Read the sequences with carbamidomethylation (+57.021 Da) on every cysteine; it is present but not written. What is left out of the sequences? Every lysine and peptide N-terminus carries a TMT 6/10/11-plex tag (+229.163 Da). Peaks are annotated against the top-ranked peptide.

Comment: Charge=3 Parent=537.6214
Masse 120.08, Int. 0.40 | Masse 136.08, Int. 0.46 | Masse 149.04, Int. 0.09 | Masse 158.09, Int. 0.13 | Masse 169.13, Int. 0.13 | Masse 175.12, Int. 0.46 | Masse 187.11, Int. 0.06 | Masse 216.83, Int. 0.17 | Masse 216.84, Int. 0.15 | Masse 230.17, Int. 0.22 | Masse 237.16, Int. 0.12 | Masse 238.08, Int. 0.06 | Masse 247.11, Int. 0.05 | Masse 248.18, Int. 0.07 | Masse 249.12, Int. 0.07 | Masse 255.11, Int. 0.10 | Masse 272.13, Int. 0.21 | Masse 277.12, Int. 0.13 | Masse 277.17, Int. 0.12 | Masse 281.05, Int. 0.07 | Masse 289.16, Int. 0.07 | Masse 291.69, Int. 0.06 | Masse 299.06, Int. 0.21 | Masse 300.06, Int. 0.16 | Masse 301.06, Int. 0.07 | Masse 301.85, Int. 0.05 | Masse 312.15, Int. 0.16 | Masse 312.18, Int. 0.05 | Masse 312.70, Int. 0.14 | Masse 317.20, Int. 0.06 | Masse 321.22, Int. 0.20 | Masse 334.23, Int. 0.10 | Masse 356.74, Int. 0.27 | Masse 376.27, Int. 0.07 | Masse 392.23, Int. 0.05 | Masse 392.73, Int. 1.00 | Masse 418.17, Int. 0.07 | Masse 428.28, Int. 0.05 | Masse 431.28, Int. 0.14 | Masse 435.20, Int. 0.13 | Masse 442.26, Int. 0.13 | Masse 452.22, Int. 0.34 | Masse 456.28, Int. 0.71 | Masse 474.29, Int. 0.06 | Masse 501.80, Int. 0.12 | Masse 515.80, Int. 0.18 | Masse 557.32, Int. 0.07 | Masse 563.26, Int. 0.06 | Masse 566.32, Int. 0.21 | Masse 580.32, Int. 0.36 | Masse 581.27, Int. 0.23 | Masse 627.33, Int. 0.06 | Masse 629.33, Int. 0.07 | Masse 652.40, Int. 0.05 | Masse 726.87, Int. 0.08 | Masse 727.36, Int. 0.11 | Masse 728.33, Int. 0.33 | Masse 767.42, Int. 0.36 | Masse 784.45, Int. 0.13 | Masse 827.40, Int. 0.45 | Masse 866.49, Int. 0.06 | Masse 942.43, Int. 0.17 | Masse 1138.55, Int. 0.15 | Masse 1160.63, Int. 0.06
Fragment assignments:
- 392.73: b5(2+)
- 456.28: b2-NH3
- 175.12: y1
- 136.08: immonium Y
- 827.40: y6
- 120.08: immonium F
- 767.42: b5-NH3
- 580.32: b8(2+)
- 452.22: y3
- 728.33: y5
- 581.27: y4
- 230.17: cleaved tag
- 272.13: y2-NH3
- 515.80: b7(2+)
- 942.43: y7
- 312.15: internal PVD
- 1138.55: y9
- 277.12: internal FE
- 435.20: y3-NH3
- 158.09: y1-NH3
- 442.26: b6(2+)
- 784.45: b5
- 277.17: b3-NH3(2+)
- 237.16: b2(2+)
- 249.12: internal FE-CO
- 289.16: y2
- 866.49: b6-NH3
- 317.20: b1
- 563.26: y4-H2O
- 652.40: b4-NH3
Peptide: SRPVDVFEYNR, 99%
Mods: only the fixed ones | Formula: C69[13C]4H112N19[15N]O21 | Calculated mass: 1609.8415 Da | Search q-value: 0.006 | Protein: Hemocyanin type 1 (A0A7R6RYX0) | Position in protein: 2772-2782 | Cleavage: one end was not made by the enzyme | Residues whose order the peaks leave open: P3-V4

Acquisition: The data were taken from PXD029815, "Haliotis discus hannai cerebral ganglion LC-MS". The sample was sourced from Haliotis discus hannai. Conditions of this sample: run type: fraction series; material: cerebral ganglion; time of day: 00:00 (group D) and 12:00 (group L) mixed in TMT set. Digestion enzyme: trypsin. Instrument used: LTQ FT. Fragmentation used: HCD.